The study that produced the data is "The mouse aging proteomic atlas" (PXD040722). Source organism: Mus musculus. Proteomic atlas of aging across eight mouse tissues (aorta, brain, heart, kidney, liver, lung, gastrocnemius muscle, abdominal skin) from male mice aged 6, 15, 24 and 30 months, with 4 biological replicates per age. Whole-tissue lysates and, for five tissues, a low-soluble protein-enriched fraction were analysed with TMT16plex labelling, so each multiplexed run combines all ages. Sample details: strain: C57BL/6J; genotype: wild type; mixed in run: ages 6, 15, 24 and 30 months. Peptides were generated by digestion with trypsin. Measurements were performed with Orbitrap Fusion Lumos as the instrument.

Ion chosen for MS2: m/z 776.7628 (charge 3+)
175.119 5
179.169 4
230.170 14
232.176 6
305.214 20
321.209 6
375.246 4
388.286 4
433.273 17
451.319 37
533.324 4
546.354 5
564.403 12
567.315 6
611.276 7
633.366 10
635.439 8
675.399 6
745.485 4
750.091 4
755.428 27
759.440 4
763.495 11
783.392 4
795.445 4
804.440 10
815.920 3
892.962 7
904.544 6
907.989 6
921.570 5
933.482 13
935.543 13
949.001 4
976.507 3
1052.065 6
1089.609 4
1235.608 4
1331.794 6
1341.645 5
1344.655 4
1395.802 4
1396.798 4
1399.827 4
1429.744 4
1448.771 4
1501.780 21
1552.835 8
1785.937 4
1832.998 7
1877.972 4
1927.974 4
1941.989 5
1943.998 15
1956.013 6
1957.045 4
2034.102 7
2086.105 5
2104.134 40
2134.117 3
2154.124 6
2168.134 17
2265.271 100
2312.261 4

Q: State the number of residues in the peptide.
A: Peptide length = 14 residues.

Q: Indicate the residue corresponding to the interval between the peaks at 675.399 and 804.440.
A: Measured gap 129.041 versus residue mass 129.043: a match to glutamate (E).

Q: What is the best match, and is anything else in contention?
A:
  [TMTpro]-QLEEELRTM[Oxidation]DQALK[TMTpro] (firm, 99%)

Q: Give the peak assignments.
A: y1 = 451.319; y2 = 564.403; y3 = 635.439; y4 = 763.495; y9 = 1395.802; b1 = 433.273; b2 = 546.354; b3 = 675.399; b4 = 804.440; b5 = 933.482; b10^2 = 783.392; y4-H2O = 745.485; y9-CH4SO = 1331.794; b10-CH4SO = 1501.780; precursor-CH4SO^3 = 755.428; intact tag = 305.214; y9 iso1 = 1396.798